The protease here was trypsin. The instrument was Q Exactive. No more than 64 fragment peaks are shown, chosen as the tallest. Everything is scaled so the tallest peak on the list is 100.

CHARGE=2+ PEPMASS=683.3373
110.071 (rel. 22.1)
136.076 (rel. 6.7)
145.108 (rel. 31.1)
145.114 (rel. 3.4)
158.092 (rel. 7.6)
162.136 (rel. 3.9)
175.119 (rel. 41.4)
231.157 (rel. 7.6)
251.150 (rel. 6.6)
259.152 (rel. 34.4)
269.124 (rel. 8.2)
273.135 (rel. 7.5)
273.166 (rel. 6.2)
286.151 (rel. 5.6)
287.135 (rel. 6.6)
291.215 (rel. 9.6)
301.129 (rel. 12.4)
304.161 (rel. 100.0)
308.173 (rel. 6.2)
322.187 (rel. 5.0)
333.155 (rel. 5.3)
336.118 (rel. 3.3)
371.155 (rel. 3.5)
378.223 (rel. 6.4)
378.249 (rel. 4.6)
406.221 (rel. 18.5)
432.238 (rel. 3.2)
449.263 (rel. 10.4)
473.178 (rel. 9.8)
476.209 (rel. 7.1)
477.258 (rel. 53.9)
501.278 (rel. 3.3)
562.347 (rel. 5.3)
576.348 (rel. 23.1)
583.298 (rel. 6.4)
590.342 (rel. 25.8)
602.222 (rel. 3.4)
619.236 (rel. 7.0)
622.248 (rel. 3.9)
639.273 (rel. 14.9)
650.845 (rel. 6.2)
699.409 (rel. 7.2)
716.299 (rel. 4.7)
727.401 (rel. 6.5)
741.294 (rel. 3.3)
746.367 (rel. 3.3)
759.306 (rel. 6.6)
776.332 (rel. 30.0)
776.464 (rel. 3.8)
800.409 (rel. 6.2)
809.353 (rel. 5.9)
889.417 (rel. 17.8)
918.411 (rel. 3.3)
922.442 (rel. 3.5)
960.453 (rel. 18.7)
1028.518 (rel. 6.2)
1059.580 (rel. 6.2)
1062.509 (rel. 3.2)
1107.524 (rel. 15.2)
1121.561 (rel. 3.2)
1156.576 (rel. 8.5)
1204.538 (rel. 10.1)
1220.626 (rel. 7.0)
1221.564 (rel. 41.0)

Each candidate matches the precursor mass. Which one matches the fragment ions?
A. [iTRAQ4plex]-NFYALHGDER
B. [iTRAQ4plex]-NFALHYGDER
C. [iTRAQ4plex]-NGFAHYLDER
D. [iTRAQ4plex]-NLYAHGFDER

The answer is B.

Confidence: 99%
Assignments: 175.119 [y1] | 304.161 [y2] | 476.209 [y4] | 639.273 [y5] | 776.332 [y6] | 889.417 [y7] | 960.453 [y8] | 1107.524 [y9] | 259.152 [b1] | 406.221 [b2] | 477.258 [b3] | 590.342 [b4] | 727.401 [b5] | 1062.509 [b8] | 158.092 [y1-NH3] | 286.151 [y2-H2O] | 287.135 [y2-NH3] | 622.248 [y5-NH3] | 759.306 [y6-NH3] | 231.157 [a1] | 378.223 [a2] | 449.263 [a3] | 562.347 [a4] | 699.409 [a5] | 251.150 [int(LH)] | 273.135 [int(HY-CO)] | 301.129 [int(HY)] | 322.187 [int(ALH)] | 336.118 [int(YGD)] | 473.178 [int(HYGD)] | 110.071 [H immonium] | 136.076 [Y immonium] | 145.108 [intact tag]